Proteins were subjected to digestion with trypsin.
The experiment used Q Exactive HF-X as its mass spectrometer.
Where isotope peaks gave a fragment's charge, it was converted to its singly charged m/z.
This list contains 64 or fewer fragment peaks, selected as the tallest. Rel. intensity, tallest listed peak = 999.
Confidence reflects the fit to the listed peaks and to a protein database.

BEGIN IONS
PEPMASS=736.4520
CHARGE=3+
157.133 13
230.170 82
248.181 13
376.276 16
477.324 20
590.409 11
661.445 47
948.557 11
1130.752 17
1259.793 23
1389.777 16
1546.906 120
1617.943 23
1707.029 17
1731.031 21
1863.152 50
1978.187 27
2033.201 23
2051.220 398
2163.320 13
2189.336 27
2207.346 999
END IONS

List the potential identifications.
(tmt)-DK(tmt)AK(tmt)ETADAITK(tmt)
Estimated confidence: 99%

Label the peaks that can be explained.
230.170: cleaved tag, 376.276: y1, 477.324: y2, 590.409: y3, 661.445: y4, 948.557: y7, 1130.752: b4, 1259.793: b5, 1546.906: b8, 1617.943: b9, 1731.031: b10, 1863.152: y11, 2207.346: precursor

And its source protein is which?
Receptor expression-enhancing protein 5 (REEP5, Q00765), residues 161 to 172.